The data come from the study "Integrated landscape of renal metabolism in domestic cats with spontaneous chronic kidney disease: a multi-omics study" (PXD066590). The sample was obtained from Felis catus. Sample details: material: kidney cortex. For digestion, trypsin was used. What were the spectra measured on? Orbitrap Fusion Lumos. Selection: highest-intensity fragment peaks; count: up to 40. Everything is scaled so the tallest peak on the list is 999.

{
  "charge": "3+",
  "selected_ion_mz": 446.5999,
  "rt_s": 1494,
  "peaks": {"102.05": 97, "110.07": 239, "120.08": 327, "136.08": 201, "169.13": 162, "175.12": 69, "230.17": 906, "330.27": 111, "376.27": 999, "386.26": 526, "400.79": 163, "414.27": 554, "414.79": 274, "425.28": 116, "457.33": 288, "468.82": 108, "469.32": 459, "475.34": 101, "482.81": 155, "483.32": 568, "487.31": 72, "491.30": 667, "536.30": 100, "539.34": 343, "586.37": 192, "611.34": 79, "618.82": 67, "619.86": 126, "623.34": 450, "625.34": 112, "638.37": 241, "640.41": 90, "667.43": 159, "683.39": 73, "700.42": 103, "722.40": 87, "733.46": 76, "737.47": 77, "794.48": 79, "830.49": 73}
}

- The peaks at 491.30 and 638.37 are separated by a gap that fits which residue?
  Difference 147.07, in line with phenylalanine (F) (residue mass 147.07).

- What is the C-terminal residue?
  Lysine, i.e. K.

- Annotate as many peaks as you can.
  102.05 → E immonium
120.08 → F immonium
230.17 → whole tag
376.27 → y1
457.33 → b2
491.30 → y2
586.37 → b3
611.34 → y6-NH3^2+
619.86 → y6^2+
638.37 → y3
683.39 → b4-NH3
700.42 → b4

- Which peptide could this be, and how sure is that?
  VK[TMT6plex]ENFDK[TMT6plex]
Confidence: near certain

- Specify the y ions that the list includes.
  y1, y2, y3 and y6.